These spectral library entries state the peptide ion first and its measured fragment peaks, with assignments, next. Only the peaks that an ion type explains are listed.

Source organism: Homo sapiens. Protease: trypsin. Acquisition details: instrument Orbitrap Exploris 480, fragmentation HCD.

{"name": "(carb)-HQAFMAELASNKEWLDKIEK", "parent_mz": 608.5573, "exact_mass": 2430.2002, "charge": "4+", "moz": [120.080, 129.102, 130.086, 147.112, 153.077, 159.091, 181.072, 258.144, 276.155, 309.127, 363.139, 380.167, 389.239, 429.212, 510.205, 517.330, 527.233, 568.298, 586.316, 632.358, 641.248, 658.272, 686.312, 729.306, 745.441, 841.328, 858.353, 931.523, 1060.558], "intensity": [100, 70, 24, 48, 11, 52, 10, 19, 30, 18, 16, 34, 35, 8, 20, 14, 63, 35, 15, 18, 10, 33, 11, 25, 14, 8, 26, 24, 16], "ann": ["Imm-F", "y1-H2O", "y1-NH3", "y1", "a1", "Imm-W", "b1", "y2-H2O", "y2", "b2", "b3-NH3", "b3", "y3", "int. EWL", "b4-NH3", "y4", "b4", "y14+++", "y9-NH3++", "y5", "b5-NH3", "b5", "b12++", "b6", "y6", "b7-NH3", "b7", "y7", "y8"]}
Confidence in the match: 0.90